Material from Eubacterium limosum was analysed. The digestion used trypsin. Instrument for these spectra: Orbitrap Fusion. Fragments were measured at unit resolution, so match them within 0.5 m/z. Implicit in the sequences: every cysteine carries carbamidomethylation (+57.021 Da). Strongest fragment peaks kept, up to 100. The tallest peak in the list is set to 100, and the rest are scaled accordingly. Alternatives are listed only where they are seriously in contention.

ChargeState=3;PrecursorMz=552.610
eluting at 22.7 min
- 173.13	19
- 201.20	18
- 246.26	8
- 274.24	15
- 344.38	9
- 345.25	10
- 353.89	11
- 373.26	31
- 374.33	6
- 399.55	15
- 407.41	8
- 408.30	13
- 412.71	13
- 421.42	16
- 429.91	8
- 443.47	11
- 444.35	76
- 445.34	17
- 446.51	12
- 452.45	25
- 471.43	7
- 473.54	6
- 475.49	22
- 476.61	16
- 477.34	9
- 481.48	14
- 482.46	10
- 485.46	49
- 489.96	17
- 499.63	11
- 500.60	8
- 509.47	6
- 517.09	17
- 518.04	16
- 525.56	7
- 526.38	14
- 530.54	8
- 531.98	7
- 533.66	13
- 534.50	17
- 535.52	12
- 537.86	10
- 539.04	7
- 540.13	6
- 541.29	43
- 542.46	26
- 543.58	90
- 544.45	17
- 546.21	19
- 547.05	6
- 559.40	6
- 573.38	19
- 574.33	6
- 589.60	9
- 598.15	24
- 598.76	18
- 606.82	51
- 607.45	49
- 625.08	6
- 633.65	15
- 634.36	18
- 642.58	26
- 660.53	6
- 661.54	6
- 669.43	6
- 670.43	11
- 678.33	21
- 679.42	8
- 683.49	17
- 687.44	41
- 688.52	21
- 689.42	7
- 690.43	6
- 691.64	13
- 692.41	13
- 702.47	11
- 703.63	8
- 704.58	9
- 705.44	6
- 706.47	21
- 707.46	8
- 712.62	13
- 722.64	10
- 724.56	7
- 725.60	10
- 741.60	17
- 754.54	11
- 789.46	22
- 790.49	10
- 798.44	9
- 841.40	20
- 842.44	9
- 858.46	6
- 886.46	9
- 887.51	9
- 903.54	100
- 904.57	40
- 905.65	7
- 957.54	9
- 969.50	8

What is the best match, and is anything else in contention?
DNHPTLYQNEAVVR - high

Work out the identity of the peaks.
274.24 [y(2)]; 344.38 [y(6) 2+]; 373.26 [y(3)]; 374.33 [y(3) isotope]; 408.30 [y(7) 2+]; 421.42 [b(7) 2+]; 444.35 [y(4)]; 445.34 [y(4) isotope]; 485.46 [b(8) 2+]; 489.96 [y(8) 2+]; 573.38 [y(5)]; 574.33 [y(5) isotope]; 606.82 [b(10) 2+]; 642.58 [b(11) 2+]; 669.43 [y(6)-H2O]; 678.33 [b(6)]; 679.42 [b(6) isotope]; 687.44 [y(6)]; 688.52 [y(6) isotope]; 741.60 [b(13) 2+]; 841.40 [b(7)]; 842.44 [b(7) isotope]; 969.50 [b(8)]

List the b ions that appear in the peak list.
b6, b7, b8, b10, b11 and b13.